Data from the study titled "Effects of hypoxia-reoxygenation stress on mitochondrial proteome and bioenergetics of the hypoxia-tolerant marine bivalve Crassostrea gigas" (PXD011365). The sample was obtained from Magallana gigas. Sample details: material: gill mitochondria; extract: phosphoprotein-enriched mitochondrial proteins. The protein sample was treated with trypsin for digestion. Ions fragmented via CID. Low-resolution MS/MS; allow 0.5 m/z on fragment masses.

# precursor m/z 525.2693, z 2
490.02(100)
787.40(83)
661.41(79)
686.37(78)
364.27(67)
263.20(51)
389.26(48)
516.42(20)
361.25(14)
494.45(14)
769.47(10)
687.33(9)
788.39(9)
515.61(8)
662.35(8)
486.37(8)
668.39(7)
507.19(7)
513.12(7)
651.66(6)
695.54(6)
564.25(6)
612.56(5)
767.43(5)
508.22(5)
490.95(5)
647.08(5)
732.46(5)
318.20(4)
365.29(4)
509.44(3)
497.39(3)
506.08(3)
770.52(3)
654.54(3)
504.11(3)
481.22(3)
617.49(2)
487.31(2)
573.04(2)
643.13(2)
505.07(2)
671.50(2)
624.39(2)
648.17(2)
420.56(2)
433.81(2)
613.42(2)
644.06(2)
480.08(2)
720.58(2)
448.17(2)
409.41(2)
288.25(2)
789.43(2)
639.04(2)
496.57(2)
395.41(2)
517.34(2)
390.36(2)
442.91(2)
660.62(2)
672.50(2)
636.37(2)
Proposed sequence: GPYAPSITPF (confidence 0.50); else GPYAPSLTPF (confidence 0.50)
Explained peaks, taking the likeliest candidate: 263.20 y2, 364.27 y3, 564.25 y5, 661.41 y6, 732.46 y7, 318.20 b3, 389.26 b4, 486.37 b5, 686.37 b7, 787.40 b8, 668.39 b7-H2O, 769.47 b8-H2O, 361.25 a4, 516.42 prec-H2O²⁺, 365.29 y3 isotope, 390.36 b4 isotope, 487.31 b5 isotope, 662.35 y6 isotope, 687.33 b7 isotope, 770.52 b8-H2O isotope, 788.39 b8 isotope